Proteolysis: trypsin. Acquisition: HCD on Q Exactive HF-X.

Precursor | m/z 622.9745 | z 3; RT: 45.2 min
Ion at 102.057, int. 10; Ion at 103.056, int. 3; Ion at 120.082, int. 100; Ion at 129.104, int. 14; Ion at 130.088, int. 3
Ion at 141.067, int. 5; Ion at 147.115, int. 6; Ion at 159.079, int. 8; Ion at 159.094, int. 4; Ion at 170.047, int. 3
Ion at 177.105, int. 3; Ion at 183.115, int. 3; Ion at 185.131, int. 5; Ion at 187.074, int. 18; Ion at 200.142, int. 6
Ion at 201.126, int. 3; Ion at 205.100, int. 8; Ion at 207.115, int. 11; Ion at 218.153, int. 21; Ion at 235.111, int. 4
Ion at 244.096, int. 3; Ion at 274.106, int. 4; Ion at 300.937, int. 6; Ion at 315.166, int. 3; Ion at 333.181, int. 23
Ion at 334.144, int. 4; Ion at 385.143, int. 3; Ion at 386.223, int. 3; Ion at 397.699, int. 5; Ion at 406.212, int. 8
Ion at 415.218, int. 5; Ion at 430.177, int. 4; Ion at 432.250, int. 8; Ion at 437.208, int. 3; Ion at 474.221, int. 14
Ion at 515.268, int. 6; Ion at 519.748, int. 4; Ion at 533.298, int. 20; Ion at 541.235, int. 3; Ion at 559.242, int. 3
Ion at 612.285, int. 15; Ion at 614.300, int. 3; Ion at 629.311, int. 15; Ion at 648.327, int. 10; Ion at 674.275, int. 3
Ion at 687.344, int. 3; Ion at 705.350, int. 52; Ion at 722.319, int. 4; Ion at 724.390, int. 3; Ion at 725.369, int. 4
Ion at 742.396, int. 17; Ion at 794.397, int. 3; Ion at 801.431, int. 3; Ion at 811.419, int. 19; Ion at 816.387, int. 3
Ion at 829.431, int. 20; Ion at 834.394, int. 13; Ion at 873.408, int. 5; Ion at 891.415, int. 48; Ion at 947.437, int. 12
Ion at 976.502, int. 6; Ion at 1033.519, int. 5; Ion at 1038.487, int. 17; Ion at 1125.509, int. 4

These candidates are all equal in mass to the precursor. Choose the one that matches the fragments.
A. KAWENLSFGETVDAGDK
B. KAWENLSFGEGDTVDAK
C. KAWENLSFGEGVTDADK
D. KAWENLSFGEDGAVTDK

B, KAWENLSFGEGDTVDAK.

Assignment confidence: almost certain, 99%
Identified fragments: Imm-F at 120.082, y7 at 705.350, y9 at 891.415, y3 at 333.181, y2 at 218.153, b7 at 829.431, y5 at 533.298, b7-H2O at 811.419, internal GE at 187.074, b6 at 742.396, y10 at 1038.487, b5 at 629.311, b5-NH3 at 612.285, y1-H2O at 129.104, y8 at 834.394, internal SF-CO at 207.115, y6 at 648.327, Imm-E at 102.057, y4 at 432.250, internal GE-CO at 159.079, internal FG at 205.100, b7-H2O++ at 406.212, b4 at 515.268, y1 at 147.115, b2 at 200.142, b8 at 976.502, b9 at 1033.519, b7++ at 415.218, y9-H2O at 873.408, b6-NH3 at 725.369, Imm-W at 159.094, internal FGE at 334.144, internal SF at 235.111, y11 at 1125.509, internal GDT at 274.106, y10++ at 519.748, internal WEN at 430.177, internal EN at 244.096, b3 at 386.223, y7-H2O at 687.344, y8-H2O at 816.387, y3-H2O at 315.166, y9-H2O++ at 437.208, y2-NH3 at 201.126, b6-H2O at 724.390, a7 at 801.431, internal FG-CO at 177.105, y1-NH3 at 130.088, b2-NH3 at 183.115